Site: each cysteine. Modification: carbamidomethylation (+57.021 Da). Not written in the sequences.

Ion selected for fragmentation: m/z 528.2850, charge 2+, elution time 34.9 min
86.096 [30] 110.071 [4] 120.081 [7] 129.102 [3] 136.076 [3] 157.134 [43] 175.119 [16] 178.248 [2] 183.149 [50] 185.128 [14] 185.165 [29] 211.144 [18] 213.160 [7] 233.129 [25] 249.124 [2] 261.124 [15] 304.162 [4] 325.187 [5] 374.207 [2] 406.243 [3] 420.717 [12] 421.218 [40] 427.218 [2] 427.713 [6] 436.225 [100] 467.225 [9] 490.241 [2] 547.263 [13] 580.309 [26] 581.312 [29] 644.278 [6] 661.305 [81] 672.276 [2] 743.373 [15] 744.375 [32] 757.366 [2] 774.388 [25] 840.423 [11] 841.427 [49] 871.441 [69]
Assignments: y1 +R (175.119), y2 +E (304.162), y3 +W (490.241), y4 +G (547.263), y5 +N (661.305), y6 +I (774.388), y7 +P (871.441), y7(2+) (436.225), b2 +AL (185.128), y5-NH3 (644.278), y6-NH3 (757.366), y7-H2O(2+) (427.218), y7-NH3(2+) (427.713), a2 (157.134), internal LP-CO (183.149), internal LP (211.144), internal PIN (325.187), L/I immonium (86.096)
Proposed peptide: ALPINGWER
Confidence: very high
Modified residues: none
Formula: C48H74N14O13
Calculated monoisotopic mass: 1054.5560 Da
Precursor error: -0.5 ppm
Intensity explained: 60%
Bond coverage: 7 of 8
Apparently also in the isolation window: LVPYIYER/2 at m/z 526.79, with b2 (213.160), y3 (467.225), y4 (580.309), y5 (743.373), y6 (840.423)

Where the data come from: This sample is of Prevotella intermedia ATCC 25611 = DSM 20706 origin. Recorded for this sample: strain: ATCC 25611. For digestion, trypsin was used. Acquisition instrument: Orbitrap Fusion Lumos.